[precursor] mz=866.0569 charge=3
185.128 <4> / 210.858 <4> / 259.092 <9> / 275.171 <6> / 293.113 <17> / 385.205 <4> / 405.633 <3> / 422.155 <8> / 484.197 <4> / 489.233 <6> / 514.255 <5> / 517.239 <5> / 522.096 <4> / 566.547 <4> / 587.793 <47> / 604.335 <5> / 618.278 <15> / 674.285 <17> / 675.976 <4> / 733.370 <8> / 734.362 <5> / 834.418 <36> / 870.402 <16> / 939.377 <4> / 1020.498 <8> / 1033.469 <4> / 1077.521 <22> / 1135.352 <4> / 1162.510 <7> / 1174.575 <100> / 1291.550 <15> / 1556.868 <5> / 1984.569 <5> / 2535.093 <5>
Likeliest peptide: ALAEC[+57.0215]EPVYEEMPGWTEDITGAK
Est. probability: 99%
Lower-ranked matches: nothing close
Mods: carbamidomethylation on C5; Precursor mass error: -0.8 ppm; Cleavages seen: 14 of 22; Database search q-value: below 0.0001; Source protein: Adenylosuccinate synthetase (purA, P29726); Protein positions: 362-384; Taxon: Bacillus subtilis; Stretches of unproven order: A1-L2, A3-E4, C5-E6, P7-V8, D18-T20, G21-K23
Labelled peaks:
* 275.171 = y3
* 604.335 = y6
* 733.370 = y7
* 834.418 = y8
* 1020.498 = y9
* 1077.521 = y10
* 1174.575 = y11
* 587.793 = y11 2+
* 185.128 = b2
* 385.205 = b4
* 674.285 = b6
* 870.402 = b8
* 1033.469 = b9
* 1162.510 = b10
* 1291.550 = b11
* 259.092 = internal EE
* 293.113 = internal YE
* 422.155 = internal YEE
* 489.233 = internal EPVY
* 618.278 = internal PVYEE

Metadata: The study's record names Escherichia coli and Bacillus subtilis subsp. subtilis 6051-HGW. Sample details: strain: ATCC 6051; material: cells; medium: Bacillus minimal medium with glucose; treatment: glucose-2-13C labeling; dose: 0% 13C2 glucose (natural abundance). Enzymatic digestion was performed using trypsin. MS/MS on Q Exactive Plus, fragmentation by HCD.